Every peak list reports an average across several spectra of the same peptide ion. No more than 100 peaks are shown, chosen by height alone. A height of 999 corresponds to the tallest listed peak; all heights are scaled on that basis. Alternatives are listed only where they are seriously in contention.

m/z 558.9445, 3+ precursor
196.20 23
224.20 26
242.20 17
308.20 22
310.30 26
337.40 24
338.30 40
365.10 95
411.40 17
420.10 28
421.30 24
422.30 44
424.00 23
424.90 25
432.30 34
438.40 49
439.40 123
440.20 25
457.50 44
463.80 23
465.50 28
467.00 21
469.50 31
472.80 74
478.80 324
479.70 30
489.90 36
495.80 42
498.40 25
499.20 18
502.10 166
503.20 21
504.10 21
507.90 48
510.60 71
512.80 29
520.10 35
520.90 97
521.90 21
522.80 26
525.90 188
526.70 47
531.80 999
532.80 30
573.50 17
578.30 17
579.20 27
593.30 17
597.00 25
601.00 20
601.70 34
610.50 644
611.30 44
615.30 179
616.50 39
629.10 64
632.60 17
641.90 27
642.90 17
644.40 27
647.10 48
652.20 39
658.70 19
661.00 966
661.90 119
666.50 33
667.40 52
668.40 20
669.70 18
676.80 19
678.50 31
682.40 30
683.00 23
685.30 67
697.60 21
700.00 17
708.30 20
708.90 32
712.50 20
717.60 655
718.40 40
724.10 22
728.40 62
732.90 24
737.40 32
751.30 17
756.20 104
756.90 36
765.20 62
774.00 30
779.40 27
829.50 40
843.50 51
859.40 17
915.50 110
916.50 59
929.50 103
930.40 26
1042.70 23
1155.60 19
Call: QLLTDNM[Oxidation]DILHAM[Oxidation]K
Probability: 99%
Theoretical neutral mass: 1673.8117 Da
Bonds covered: 9 of 13
Protein: ATP-dependent zinc metalloprotease FtsH (ftsH, P0AAI3)
Residues: 562-575
Species: Escherichia coli
Order taken from the database: Q1-L2, D5-N6, A12-K14
Identified fragments: 365.10 [y3] | 422.30 [y7^2] | 478.80 [y12^3] | 495.80 [y8^2] | 502.10 [y4] | 503.20 [y4 13C] | 610.50 [y10^2] | 615.30 [y5] | 661.00 [y11^2] | 685.30 [b6] | 717.60 [y12^2] | 728.40 [y6] | 756.20 [b13-H2O^2 or b13-NH3^2] | 843.50 [y7]

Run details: Organism(s): Escherichia coli. Fragmentation mode: CID. Fragment m/z values are accurate only to about 0.5.